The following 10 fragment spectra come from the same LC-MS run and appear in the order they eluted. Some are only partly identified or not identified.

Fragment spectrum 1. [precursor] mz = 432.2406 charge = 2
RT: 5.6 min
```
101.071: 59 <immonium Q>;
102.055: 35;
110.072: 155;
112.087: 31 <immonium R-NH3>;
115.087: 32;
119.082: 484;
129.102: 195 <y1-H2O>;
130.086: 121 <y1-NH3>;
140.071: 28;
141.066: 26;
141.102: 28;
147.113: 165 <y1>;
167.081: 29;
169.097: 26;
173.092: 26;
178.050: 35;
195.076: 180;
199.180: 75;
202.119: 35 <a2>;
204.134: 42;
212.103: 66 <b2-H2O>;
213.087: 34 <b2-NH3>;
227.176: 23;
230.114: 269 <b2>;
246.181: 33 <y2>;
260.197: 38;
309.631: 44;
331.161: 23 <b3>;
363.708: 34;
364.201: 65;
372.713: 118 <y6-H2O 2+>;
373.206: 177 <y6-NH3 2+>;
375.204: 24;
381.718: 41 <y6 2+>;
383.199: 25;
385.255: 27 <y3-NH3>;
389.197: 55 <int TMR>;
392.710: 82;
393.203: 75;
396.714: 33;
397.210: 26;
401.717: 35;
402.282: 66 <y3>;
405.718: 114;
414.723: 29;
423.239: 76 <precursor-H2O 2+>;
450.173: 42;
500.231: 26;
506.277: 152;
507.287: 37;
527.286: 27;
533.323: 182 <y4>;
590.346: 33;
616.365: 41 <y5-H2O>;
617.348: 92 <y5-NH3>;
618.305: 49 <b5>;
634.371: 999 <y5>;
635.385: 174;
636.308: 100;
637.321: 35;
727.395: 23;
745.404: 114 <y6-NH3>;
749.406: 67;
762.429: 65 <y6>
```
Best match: TQTMRVK 0.99
Modifications: none; From protein: Dolichyl-diphosphooligosaccharide--protein glycosyltransferase subunit 1 (RPN1, P04843)

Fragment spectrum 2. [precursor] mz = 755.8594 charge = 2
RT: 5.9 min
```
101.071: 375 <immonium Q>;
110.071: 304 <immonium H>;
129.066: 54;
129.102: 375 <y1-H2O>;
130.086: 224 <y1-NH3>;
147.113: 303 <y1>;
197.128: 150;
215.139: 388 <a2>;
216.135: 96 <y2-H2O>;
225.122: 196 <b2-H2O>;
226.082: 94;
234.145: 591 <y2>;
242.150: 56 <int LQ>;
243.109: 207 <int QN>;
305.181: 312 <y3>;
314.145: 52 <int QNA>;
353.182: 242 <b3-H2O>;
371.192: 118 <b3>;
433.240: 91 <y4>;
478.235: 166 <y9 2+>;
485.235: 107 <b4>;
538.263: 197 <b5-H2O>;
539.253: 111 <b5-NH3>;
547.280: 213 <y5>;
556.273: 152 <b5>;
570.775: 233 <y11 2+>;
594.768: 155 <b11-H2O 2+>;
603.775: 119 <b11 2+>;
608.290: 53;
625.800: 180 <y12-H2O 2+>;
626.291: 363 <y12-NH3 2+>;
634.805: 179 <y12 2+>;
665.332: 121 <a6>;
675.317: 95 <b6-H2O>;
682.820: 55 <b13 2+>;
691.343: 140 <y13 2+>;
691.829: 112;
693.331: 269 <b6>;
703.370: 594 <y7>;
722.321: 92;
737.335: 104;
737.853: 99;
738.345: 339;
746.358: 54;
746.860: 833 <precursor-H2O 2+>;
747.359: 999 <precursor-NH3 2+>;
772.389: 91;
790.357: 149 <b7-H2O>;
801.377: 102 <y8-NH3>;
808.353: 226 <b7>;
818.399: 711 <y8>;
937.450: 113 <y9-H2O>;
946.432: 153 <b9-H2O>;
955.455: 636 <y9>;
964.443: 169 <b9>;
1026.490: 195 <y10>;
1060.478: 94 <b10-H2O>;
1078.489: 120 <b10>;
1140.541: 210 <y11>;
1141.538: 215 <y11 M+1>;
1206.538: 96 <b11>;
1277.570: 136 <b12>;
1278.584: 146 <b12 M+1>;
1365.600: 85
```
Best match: ELQNAHN(deam)GVNQASK 0.90
Modifications: deamidation on N7; From protein: Suprabasin (SBSN, Q6UWP8)

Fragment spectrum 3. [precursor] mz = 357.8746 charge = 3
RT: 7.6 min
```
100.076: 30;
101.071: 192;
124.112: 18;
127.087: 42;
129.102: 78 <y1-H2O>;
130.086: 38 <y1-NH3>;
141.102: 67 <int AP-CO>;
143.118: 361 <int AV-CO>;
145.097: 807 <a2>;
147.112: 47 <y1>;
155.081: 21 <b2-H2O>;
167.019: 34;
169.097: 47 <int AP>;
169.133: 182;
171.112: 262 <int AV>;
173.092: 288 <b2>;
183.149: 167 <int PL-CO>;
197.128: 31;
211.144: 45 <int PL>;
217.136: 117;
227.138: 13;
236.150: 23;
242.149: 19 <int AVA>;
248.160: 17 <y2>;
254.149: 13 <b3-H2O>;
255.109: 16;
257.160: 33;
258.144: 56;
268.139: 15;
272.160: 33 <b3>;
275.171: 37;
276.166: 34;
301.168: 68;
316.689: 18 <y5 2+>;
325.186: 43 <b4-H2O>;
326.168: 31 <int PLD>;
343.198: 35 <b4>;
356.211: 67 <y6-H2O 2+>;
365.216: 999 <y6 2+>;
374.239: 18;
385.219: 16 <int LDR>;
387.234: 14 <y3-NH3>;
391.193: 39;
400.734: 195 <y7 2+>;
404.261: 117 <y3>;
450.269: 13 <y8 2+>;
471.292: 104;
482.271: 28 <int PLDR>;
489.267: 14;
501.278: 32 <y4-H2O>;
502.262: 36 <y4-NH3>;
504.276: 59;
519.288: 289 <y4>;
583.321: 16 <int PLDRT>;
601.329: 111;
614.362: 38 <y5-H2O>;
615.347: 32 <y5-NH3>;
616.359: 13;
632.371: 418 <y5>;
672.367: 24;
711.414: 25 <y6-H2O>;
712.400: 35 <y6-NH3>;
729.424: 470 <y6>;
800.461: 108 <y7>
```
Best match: TAVAPLDRTK 0.90
Modifications: none; From protein: Mitochondrial coenzyme A transporter SLC25A42 (SLC25A42, Q86VD7)

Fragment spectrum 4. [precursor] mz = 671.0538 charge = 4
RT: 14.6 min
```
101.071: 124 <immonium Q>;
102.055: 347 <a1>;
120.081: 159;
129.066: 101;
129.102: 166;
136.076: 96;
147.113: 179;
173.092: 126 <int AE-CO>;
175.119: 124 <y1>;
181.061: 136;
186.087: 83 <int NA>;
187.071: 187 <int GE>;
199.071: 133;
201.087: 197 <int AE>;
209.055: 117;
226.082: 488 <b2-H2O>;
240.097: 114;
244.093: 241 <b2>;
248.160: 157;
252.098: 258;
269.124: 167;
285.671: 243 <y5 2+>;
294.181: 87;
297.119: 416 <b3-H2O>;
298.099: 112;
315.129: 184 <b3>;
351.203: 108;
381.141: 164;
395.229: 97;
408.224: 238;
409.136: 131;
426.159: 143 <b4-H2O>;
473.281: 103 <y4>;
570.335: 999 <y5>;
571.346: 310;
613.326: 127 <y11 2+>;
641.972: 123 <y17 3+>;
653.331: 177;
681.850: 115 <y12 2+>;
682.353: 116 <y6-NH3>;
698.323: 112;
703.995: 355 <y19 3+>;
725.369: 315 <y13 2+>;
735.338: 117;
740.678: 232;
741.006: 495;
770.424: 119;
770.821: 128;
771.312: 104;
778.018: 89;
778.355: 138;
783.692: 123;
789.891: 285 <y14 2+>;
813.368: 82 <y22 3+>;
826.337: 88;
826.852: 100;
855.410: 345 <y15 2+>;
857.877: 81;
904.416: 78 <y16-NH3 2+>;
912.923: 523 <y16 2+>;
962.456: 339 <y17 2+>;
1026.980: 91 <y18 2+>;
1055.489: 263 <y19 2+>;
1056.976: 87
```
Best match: ENAEQGEVDMESHRNANAEPAVQR 0.99
Modifications: none; From protein: CD99 antigen (CD99, P14209)

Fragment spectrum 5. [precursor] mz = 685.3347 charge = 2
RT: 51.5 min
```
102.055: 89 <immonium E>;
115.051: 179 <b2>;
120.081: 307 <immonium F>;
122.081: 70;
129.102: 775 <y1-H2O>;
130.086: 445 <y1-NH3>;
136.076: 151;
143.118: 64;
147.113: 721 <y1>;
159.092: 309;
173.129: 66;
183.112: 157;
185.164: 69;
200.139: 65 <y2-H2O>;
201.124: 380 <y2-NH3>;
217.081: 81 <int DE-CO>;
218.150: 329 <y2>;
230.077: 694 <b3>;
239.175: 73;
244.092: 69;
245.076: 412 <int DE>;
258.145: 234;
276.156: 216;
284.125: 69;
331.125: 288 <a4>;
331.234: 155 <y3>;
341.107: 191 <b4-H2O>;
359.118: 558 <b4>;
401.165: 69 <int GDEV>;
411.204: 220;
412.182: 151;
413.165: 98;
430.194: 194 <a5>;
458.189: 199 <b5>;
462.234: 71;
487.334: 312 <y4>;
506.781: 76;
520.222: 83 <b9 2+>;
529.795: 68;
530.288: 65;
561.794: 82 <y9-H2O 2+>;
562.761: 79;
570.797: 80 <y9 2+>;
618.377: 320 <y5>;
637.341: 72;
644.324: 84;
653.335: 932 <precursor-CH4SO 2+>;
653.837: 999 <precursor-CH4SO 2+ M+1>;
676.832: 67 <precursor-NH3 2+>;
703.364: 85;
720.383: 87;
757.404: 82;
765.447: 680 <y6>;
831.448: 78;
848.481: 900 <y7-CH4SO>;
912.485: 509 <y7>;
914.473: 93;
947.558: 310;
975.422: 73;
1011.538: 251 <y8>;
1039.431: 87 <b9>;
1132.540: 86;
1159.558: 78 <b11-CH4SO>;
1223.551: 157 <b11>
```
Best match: GGDEVM(ox)FMRIAK 0.99
Modifications: oxidation on M6; From protein: Translocation protein SEC63 homolog (SEC63, Q9UGP8)

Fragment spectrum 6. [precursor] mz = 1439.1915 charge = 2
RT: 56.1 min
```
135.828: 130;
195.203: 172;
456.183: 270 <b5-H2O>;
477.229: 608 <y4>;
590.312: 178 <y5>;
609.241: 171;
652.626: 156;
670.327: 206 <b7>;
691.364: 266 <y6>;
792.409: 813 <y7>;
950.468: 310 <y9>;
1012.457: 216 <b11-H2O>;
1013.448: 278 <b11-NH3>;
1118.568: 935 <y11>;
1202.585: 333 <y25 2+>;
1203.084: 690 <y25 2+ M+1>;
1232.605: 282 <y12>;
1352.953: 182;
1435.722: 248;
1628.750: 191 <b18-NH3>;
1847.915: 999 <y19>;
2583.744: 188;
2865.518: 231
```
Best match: NANSSPVASTTPSASATTNPASATTLDQSK 0.90
Modifications: none; From protein: Aminopeptidase N (ANPEP, P15144)

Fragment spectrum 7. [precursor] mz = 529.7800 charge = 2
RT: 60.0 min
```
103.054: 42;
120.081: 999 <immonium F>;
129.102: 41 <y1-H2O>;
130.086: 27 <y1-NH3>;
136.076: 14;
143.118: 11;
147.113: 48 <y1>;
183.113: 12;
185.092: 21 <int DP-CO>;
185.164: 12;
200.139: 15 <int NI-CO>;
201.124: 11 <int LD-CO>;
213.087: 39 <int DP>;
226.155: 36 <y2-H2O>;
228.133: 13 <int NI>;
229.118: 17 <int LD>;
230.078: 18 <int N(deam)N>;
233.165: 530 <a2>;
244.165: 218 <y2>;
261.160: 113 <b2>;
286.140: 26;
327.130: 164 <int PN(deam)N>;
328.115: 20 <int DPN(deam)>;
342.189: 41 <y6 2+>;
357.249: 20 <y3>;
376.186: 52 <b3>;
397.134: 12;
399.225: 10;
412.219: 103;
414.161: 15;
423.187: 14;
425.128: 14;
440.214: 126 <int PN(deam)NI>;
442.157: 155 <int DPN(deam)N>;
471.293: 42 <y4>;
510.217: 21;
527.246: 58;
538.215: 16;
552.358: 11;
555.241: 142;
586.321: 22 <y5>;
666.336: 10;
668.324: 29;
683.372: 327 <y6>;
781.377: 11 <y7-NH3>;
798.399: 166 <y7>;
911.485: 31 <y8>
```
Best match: FLDPN(deam)NIPK 0.95
Modifications: deamidation on N5; From protein: Dolichyl pyrophosphate Glc1Man9GlcNAc2 alpha-1,3-glucosyltransferase (ALG8, Q9BVK2)

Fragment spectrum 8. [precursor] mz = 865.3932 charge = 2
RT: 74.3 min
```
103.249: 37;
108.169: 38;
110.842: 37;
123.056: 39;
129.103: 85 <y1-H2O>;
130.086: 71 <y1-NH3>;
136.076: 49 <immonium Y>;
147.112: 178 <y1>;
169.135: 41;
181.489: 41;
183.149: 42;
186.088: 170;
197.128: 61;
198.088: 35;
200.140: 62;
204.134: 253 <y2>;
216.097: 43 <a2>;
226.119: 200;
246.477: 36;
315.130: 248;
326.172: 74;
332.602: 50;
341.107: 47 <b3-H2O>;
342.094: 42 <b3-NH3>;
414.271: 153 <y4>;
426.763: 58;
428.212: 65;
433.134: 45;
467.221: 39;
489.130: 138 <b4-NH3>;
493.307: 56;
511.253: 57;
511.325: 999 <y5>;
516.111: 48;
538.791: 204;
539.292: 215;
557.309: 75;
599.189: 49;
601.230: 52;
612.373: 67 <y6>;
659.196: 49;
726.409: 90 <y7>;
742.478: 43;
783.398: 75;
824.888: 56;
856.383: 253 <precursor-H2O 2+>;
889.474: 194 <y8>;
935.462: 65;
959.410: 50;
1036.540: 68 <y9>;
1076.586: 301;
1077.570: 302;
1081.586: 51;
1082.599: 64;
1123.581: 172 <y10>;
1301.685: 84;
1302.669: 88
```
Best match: QDDM(ox)TSFYNTPPLGK 0.99
Modifications: oxidation on M4; From protein: Phosphorylase b kinase regulatory subunit beta (PHKB, Q93100)

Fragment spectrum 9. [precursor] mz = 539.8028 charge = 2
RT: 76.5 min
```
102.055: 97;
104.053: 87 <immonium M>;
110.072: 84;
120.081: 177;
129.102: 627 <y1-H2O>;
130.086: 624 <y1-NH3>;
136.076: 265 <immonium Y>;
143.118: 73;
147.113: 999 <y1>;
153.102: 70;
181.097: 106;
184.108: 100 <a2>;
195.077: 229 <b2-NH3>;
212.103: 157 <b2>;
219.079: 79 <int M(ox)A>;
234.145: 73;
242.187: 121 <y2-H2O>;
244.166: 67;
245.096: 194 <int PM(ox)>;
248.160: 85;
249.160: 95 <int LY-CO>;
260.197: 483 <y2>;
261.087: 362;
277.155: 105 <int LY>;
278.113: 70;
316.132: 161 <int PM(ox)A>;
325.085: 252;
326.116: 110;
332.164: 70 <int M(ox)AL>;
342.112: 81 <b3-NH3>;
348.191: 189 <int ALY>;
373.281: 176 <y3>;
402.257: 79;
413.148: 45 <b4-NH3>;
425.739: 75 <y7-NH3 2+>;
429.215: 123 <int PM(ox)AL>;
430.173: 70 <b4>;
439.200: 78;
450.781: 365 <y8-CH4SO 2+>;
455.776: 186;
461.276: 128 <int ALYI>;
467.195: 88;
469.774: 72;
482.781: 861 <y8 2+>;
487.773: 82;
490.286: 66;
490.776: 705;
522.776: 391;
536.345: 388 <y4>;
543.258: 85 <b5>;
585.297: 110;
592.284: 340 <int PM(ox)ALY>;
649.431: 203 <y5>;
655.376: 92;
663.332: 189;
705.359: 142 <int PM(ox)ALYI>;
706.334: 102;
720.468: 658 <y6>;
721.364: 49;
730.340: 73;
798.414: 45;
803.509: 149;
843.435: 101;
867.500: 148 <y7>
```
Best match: NPM(ox)ALYILK 0.99
Modifications: oxidation on M3; From protein: Hepatic and glial cell adhesion molecule (HEPACAM, Q14CZ8)

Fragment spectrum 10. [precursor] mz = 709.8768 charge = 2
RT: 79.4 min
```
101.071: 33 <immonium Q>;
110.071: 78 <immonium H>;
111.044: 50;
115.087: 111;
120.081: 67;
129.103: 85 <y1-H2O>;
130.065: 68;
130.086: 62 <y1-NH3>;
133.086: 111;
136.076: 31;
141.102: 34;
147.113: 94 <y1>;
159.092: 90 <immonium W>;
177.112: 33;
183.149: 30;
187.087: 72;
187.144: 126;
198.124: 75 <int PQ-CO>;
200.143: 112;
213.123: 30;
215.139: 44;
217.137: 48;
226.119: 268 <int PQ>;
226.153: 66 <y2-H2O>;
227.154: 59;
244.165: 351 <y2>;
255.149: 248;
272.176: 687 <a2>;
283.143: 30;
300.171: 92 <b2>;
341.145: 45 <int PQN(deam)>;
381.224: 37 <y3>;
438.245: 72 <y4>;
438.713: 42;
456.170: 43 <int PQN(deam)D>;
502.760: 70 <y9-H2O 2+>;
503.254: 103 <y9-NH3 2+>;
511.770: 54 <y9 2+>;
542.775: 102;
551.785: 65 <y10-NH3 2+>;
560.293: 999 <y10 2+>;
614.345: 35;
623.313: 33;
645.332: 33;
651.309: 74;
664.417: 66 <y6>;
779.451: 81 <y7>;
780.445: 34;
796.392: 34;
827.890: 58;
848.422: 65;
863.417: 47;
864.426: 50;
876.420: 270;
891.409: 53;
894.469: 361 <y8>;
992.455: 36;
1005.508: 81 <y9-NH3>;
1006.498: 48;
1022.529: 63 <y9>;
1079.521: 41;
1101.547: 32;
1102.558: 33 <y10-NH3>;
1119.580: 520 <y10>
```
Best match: WIPQN(deam)DLLGHPK 0.50; WLPQN(deam)DLLGHPK 0.50
Leucine and isoleucine cannot be told apart here.

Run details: The sample is from Homo sapiens. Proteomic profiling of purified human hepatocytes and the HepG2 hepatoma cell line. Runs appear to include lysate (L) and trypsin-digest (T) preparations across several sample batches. Sample conditions: method: Q Exactive, LC-MS/MS. Proteins were cut into peptides with trypsin. The method of fragmentation was HCD.